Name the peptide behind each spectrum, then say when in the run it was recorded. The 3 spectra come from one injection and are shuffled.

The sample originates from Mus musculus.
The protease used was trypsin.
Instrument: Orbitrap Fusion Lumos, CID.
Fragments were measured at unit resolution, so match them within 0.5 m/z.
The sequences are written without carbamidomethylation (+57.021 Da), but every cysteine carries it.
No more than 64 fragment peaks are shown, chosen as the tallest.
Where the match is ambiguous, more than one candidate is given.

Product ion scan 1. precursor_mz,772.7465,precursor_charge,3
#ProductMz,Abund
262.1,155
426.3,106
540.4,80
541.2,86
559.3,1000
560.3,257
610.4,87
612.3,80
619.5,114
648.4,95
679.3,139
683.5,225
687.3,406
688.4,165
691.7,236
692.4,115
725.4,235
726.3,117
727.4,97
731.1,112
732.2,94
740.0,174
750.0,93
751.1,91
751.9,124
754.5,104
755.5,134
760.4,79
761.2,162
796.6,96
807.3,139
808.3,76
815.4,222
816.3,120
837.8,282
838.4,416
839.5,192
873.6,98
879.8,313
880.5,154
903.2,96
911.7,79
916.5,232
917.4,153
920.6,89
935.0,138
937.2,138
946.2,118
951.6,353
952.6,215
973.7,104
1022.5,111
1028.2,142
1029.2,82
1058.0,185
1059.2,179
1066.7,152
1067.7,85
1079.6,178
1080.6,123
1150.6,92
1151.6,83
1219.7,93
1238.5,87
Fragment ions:
262.1 y2 +SR
559.3 y5 +PAE
687.3 y6 +Q
815.4 y7 +Q
916.5 y8 +T
683.5 y12^2+
740.0 y13^2+ +I
796.6 y14^2+ +L
946.2 y17^2+ +DAL
1066.7 y20^2+ +AGI
426.3 b5
612.3 b7 +DA
725.4 b8 +L
838.4 b9 +L
951.6 b10 +I
1150.6 b12 +QA
879.8 b17^2+
1028.2 b20^2+ +PAE
1219.7 b13-18
540.4 b11^2+ or y9^2+
541.2 b6 or y5-18
610.4 b13-18^2+ or y11-18^2+
619.5 b13^2+ or y11^2+
1079.6 y9 or b11
560.3 y5 iso1
688.4 y6 iso1
726.3 b8 iso1
816.3 y7 iso1
839.5 b9 iso1
917.4 y8 iso1
952.6 b10 iso1
1151.6 b12 iso1
Rank 1: ALAGIDALLIQASYTQQPAESR
Certainty: 0.99
Elution time: 84.4 minutes

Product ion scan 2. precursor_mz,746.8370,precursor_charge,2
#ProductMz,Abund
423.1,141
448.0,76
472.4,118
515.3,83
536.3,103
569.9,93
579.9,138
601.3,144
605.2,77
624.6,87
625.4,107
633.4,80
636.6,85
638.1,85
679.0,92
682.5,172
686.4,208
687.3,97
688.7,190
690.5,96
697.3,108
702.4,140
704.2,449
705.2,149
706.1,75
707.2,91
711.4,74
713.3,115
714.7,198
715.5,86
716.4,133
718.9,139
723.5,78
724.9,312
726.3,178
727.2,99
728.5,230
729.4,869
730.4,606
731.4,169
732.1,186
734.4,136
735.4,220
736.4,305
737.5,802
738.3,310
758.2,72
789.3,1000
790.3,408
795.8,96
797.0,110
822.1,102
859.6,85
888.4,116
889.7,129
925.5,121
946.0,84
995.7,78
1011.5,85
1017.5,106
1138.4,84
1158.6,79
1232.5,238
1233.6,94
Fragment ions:
789.3 y6
888.4 y7 +V
1017.5 y8 +E
1232.5 y10 +SQ
690.5 y11^2+ +M[Oxidation]
605.2 b5
704.2 b6 +V
686.4 b6-18
737.5 precursor-18^2+
705.2 b6 iso1
790.3 y6 iso1
1233.6 y10 iso1
Rank 1: LM[Oxidation]SQEVPEDWDK
Certainty: 0.99
Elution time: 39.6 minutes

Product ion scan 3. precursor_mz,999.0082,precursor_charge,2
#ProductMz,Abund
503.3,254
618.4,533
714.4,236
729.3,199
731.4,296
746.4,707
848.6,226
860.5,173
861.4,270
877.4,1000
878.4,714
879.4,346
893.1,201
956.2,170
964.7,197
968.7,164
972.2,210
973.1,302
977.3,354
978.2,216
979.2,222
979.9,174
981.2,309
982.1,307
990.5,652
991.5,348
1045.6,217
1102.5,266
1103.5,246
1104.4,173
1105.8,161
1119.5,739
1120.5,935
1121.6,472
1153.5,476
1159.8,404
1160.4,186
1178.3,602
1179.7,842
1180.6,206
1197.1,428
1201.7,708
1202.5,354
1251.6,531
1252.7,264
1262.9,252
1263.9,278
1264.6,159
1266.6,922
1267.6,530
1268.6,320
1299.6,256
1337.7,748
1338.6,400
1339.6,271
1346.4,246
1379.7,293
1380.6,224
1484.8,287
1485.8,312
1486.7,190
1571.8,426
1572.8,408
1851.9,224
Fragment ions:
503.3 y5
618.4 y6 +D
746.4 y7 +Q
877.4 y8 +M
990.5 y9 +L
1119.5 y10 +E
1266.6 y11 +F
1337.7 y12 +A
1484.8 y13 +F
1571.8 y14 +S
893.1 y16^2+ +NV
731.4 b7
1120.5 b10 +FEL
1251.6 b11 +M
1379.7 b12 +Q
729.3 y7-17
714.4 b7-17
860.5 b8-18
861.4 b8-17
1102.5 b10-18 or y10-17
991.5 y9 iso1
1121.6 b10 iso1
1252.7 b11 iso1
1267.6 y11 iso1
1338.6 y12 iso1
1380.6 b12 iso1
1485.8 y13 iso1
1572.8 y14 iso1
Rank 1: VLNVSFAFELMQDGGLEK
Certainty: 0.99
Elution time: 90.9 minutes